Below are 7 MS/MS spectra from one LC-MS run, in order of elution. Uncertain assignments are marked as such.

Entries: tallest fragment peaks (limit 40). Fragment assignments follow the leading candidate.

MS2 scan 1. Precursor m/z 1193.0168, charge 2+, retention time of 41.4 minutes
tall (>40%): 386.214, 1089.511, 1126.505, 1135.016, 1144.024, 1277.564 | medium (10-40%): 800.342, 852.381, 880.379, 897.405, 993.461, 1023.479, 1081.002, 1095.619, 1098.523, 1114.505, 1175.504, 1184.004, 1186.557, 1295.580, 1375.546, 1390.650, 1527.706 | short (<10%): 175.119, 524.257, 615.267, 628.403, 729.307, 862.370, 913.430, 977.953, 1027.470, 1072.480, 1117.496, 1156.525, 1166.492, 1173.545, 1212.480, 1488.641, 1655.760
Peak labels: 175.119 = y1, 386.214 = y3, 615.267 = y5-H3PO4, 729.307 = y6-H3PO4, 800.342 = y7-H3PO4, 880.379 = b8-NH3, 897.405 = b8, 913.430 = y8-H3PO4, 993.461 = b9-NH3, 1027.470 = y9-H3PO4, 1114.505 = y10-H3PO4, 1144.024 = precursor-H3PO4²⁺, 1156.525 = b10-NH3, 1173.545 = b10, 1184.004 = precursor-H2O²⁺, 1212.480 = y10, 1277.564 = y11-H3PO4, 1375.546 = y11, 1390.650 = y12-H3PO4, 1488.641 = y12, 1527.706 = y13-H3PO4, 1655.760 = b15-NH3
Candidate: QISESTNHIYSNLANC(+57.02)S(+79.97)PNR - confident
Calculated mass: 2384.0216 Da
Protein's organism: Homo sapiens

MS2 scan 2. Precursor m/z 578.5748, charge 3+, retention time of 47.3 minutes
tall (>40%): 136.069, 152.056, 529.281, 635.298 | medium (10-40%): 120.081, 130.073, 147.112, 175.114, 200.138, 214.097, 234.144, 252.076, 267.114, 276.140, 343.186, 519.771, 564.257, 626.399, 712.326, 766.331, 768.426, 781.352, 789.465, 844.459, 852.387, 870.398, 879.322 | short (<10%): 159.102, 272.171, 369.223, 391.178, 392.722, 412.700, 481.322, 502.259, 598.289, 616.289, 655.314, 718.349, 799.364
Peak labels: 147.112 = y1, 234.144 = y2, 343.186 = b2, 564.257 = y5, 598.289 = b4-H3PO4, 635.298 = y6, 655.314 = b5-H3PO4, 712.326 = b6-H3PO4, 766.331 = y7, 799.364 = b7-H3PO4, 870.398 = b8-H3PO4, 879.322 = b7-H2O
Candidate: RWS(+79.97)WGGSAMANSESK - confident
Calculated mass: 1732.7029 Da
Protein's organism: Homo sapiens

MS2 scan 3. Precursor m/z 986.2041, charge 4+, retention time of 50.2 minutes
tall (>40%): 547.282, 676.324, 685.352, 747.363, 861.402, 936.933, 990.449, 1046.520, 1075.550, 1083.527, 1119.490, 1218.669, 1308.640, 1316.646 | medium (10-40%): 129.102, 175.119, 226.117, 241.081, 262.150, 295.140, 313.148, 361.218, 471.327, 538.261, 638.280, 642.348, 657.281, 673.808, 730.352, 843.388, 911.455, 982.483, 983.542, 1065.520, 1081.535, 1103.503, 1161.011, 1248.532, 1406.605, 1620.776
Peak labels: 175.119 = y1, 226.117 = b2-NH3, 262.150 = y2, 295.140 = internal QPS-H2O, 313.148 = internal QPS, 361.218 = y3, 538.261 = internal PQPSQ, 547.282 = y5, 676.324 = y6, 685.352 = b6, 747.363 = y7, 843.388 = y8-H2O, 861.402 = y8, 911.455 = b8, 982.483 = b9, 990.449 = y9, 1065.520 = b10-H2O, 1083.527 = b10, 1119.490 = y10, 1248.532 = y11, 1308.640 = b12, 1406.605 = y13, 1620.776 = b15
Candidate: NKIEEAPEATPQPSQPGPSS(+79.97)PISLSAEEENAEGEVSR - tentative; else NKIEEAPEATPQPSQPGPS(+79.97)SPISLSAEEENAEGEVSR - doubtful; else NKIEEAPEATPQPSQPGPSSPIS(+79.97)LSAEEENAEGEVSR - doubtful
The site of the modification is ambiguous.
Protein's organism: Homo sapiens

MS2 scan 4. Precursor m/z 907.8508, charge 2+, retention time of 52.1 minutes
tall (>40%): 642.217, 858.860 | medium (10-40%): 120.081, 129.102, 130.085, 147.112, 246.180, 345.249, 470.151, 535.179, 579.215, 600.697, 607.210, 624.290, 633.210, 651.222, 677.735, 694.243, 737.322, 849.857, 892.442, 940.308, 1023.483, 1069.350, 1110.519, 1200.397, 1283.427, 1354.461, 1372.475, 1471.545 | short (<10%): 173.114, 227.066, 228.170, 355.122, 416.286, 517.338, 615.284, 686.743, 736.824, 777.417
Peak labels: 129.102 = y1-H2O, 130.085 = y1-NH3, 147.112 = y1, 227.066 = b2-H3PO4, 228.170 = y2-H2O, 246.180 = y2, 345.249 = y3, 355.122 = b3-H3PO4, 416.286 = y4, 470.151 = b4-H3PO4, 517.338 = y5, 535.179 = b9-H3PO4²⁺, 600.697 = b10-H3PO4²⁺, 607.210 = b5-H3PO4, 615.284 = y11-H2O²⁺, 624.290 = y11²⁺, 651.222 = b11-H3PO4²⁺, 686.743 = b12-H3PO4²⁺, 694.243 = b6-H3PO4, 736.824 = y13-H2O²⁺, 737.322 = y13-NH3²⁺, 777.417 = y7, 858.860 = precursor-H3PO4²⁺, 892.442 = y8, 940.308 = b8-H3PO4, 1023.483 = y9, 1069.350 = b9-H3PO4, 1110.519 = y10, 1200.397 = b10-H3PO4, 1372.475 = b12-H3PO4, 1471.545 = b13-H3PO4
Candidate: (+42.01)-S(+79.97)DQDHSMDEMTAVVK - confident
Calculated mass: 1813.6900 Da
Protein's organism: Homo sapiens

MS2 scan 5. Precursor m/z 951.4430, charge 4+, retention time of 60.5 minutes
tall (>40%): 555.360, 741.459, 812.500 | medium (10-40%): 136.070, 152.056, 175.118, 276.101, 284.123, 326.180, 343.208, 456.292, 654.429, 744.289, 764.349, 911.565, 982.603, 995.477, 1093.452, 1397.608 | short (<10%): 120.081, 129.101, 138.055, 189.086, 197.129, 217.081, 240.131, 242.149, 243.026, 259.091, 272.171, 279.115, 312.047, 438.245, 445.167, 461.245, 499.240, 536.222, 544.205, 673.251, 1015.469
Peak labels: 175.118 = y1, 189.086 = a2, 197.129 = internal VP, 217.081 = b2, 242.149 = internal AAV, 259.091 = internal EE, 284.123 = internal PEG, 326.180 = y3-NH3, 343.208 = y3, 445.167 = b4, 456.292 = y4, 544.205 = internal PEGME, 555.360 = y5, 654.429 = y6, 673.251 = internal PEGMEE, 741.459 = y7, 812.500 = y8, 911.565 = y9, 982.603 = y10, 1397.608 = b26-H3PO4²⁺
Candidate: SENNS(+79.97)SNSDIVHVEKEEVPEGMEEAAVASVVLPAR - doubtful; else SENNSS(+79.97)NSDIVHVEKEEVPEGMEEAAVASVVLPAR - doubtful; else SENNSSNS(+79.97)DIVHVEKEEVPEGMEEAAVASVVLPAR - doubtful
The site of the modification is ambiguous.
Protein's organism: Homo sapiens

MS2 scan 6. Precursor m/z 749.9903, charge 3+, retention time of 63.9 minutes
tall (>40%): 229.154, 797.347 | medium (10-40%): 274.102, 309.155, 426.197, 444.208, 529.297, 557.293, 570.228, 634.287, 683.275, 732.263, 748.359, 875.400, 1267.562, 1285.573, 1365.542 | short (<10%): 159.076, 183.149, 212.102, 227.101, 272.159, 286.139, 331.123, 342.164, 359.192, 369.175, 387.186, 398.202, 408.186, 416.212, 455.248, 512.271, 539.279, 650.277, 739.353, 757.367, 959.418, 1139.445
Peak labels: 159.076 = a2, 342.164 = y5²⁺, 398.202 = b4-H2O, 416.212 = b4, 570.228 = y4, 797.347 = y6
Candidate: ADTKAQTDIDS(+79.97)PQNLVT(+79.97)DR - doubtful; else ADTKAQT(+79.97)DIDSPQNLVT(+79.97)DR - doubtful
The site of the modification is ambiguous.

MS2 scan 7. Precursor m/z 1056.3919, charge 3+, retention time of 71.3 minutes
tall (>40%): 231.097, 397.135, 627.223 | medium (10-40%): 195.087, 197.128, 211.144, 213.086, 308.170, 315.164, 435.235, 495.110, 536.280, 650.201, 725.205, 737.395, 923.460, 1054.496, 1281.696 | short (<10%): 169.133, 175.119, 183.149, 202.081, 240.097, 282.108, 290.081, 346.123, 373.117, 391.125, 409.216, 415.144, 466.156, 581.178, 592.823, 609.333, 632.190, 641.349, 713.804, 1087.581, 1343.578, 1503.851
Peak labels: 195.087 = b2, 213.086 = y2-H2O, 231.097 = y2, 290.081 = internal C(+57.02)E, 308.170 = b3, 346.123 = y3, 409.216 = b4, 415.144 = y4-H3PO4, 495.110 = y4-H2O, 609.333 = b6, 627.223 = y6-H3PO4, 713.804 = b13-H3PO4²⁺, 725.205 = y6, 737.395 = b7, 923.460 = b9, 1054.496 = b10, 1343.578 = b12
Candidate: GHLTSLQDAMC(+57.02)ET(+79.97)MEQQLSSDPDS(+79.97)DPD - tentative; else GHLTSLQDAMC(+57.02)ETMEQQLS(+79.97)SDPDS(+79.97)DPD - doubtful; else GHLTSLQDAMC(+57.02)ETMEQQLSS(+79.97)DPDS(+79.97)DPD - doubtful
The site of the modification is ambiguous.
Protein's organism: Homo sapiens

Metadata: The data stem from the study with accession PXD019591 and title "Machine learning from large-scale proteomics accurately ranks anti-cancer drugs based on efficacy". This one is from Homo sapiens. Recorded for this sample: material: cancer cell line. The protein sample was treated with trypsin for digestion. Instrument | Q Exactive Plus.